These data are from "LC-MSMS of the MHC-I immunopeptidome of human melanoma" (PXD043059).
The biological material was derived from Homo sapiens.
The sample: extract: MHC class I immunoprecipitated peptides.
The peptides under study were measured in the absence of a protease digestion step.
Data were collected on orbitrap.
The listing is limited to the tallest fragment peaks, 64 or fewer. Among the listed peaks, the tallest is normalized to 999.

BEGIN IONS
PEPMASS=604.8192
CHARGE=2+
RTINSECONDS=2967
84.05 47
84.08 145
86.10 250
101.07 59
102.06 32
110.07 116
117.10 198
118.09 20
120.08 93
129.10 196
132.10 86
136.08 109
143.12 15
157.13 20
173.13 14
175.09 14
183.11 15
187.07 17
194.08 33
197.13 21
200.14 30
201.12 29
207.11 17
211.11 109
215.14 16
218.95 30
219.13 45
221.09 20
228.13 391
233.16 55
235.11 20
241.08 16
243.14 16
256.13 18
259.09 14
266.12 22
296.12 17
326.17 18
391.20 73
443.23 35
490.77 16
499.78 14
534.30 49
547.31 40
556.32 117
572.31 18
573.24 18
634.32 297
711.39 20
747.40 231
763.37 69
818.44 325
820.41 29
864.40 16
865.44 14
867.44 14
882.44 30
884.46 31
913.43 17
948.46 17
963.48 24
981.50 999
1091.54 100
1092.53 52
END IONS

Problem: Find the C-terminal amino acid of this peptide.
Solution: V (valine).

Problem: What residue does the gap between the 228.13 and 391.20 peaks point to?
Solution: Subtraction gives 163.07, which matches the residue mass of tyrosine (Y) (163.06).

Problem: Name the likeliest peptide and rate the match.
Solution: VQYAIGRSDTV
Confidence: 99%
Could also be: n/a

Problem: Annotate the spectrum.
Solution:
Q-NH3 immonium 84.05
L/I immonium 86.10
Q immonium 101.07
y1 118.09
Y immonium 136.08
a2 200.14
y2-H2O 201.12
internal YA-CO 207.11
b2-NH3 211.11
y2 219.13
b2 228.13
internal YA 235.11
b3 391.20
y6 634.32
y7 747.40
y8 818.44
y9 981.50
b10 1091.54
y10-NH3 1092.53

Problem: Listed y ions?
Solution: y1, y2, y6, y7, y8 and y9.